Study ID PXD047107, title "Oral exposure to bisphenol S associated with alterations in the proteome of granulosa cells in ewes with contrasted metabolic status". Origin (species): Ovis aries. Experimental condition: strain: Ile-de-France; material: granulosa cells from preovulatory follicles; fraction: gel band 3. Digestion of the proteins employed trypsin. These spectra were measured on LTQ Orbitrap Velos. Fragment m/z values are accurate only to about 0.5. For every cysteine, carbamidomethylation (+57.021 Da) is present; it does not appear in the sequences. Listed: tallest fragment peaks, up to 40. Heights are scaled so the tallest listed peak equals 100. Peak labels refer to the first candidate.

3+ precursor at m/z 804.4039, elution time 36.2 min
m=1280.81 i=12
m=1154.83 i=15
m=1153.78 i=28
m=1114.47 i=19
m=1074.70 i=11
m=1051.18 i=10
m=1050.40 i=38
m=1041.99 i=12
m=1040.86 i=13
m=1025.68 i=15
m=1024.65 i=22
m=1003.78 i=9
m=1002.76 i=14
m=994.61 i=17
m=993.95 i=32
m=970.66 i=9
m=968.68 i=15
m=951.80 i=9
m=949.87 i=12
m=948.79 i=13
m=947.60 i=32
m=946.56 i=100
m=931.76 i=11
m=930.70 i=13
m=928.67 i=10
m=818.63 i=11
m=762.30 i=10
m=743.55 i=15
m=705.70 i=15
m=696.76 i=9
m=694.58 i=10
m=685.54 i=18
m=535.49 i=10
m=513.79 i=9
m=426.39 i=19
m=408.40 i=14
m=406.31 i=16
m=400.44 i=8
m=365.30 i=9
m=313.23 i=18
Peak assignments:
m/z 406.31: y4
m/z 946.56: y9
m/z 1074.70: y10
m/z 705.70: y13^2+
m/z 993.95: y18^2+
m/z 1050.40: y19^2+
m/z 1114.47: y20^2+
m/z 313.23: b3
m/z 426.39: b4
m/z 408.40: b4-H2O
m/z 994.61: b18-H2O^2+
m/z 947.60: y9 iso1
Interpretation: AIKISYNPDEPSKPSNIESATK with a sodium ion in place of a proton (+21.982 Da) (unlocalised)
Confidence in the match: 0.90